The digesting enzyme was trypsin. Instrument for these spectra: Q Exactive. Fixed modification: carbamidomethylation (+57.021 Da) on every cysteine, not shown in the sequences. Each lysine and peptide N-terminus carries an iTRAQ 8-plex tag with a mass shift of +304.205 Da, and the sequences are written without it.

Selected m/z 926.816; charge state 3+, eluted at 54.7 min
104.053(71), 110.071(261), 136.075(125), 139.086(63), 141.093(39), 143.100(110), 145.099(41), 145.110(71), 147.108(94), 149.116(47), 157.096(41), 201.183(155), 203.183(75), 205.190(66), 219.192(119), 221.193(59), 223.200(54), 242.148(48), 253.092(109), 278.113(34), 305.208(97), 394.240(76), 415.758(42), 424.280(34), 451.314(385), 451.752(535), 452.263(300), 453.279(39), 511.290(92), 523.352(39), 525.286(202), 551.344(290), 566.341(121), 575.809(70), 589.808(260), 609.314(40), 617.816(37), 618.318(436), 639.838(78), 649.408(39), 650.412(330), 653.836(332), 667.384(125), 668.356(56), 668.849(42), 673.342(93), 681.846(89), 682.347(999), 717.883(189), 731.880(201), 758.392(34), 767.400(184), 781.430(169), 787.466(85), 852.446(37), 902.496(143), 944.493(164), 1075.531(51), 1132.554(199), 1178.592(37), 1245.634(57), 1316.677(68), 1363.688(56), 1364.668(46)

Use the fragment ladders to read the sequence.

Neutral mass 2777.426 Da (precursor m/z 926.816, 3+).

y series read C-terminus first; origin at water plus a proton (19.018):
y1 451.314: +432.296 = K(+304.21)
y2 566.341: +115.027 = D
y3 667.384: +101.043 = T
y4 781.430: +114.046 = N
y5 944.493: +163.063 = Y
y6 1075.531: +131.038 = M
y7 1132.554: +57.023 = G
y8 1245.634: +113.080 = L/I
y9 1316.677: +71.043 = A
Beyond the last y ion, up to the whole peptide (MH+): 1461.76 = a gap that this step does not resolve

We read the b series from the N-terminus, starting from a proton (1.007):
b2 551.344: +550.337 = possibly F + V, after taking off the terminal +304.21 (order not shown)
b3 650.412: +99.068 = V
b4 787.466: +137.054 = H
b5 902.496: +115.030 = D
b ion 1363.688: +461.192 = a gap that this step does not resolve

Across the two ladders, b 1363.688 to the complement of y 1316.677: 99.08 = V

Partial sequence: {550.337}VHD{461.192}VALGMYNTDK. Any L could be I.

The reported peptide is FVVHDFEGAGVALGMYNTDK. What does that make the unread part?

550.337: [iTRAQ8plex]-FV, 550.342 by calculation
461.192: FEGAG, 461.191 by calculation
Calculated mass 2777.431 Da; observed 2777.426 Da.

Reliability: 0.99
Fragment annotation:
104.05  imm(M)
110.07  imm(H)
136.08  imm(Y)
157.10  int GV
242.15  int ALG
253.09  int HD
278.11  int YN
394.24  b4^2+
424.28  a1
451.31  y1
451.75  b5^2+
523.35  a2
525.29  b6^2+
551.34  b2
566.34  y2
589.81  b7^2+
609.31  b8-H2O^2+
618.32  b8^2+
650.41  b3
653.84  b9^2+
667.38  y3
673.34  b10-H2O^2+
682.35  b10^2+
731.88  b11^2+
758.39  b12-H2O^2+
767.40  b12^2+
781.43  y4
787.47  b4
852.45  b14^2+
902.50  b5
944.49  y5
1075.53  y6
1132.55  y7
1245.63  y8
1316.68  y9
1363.69  b10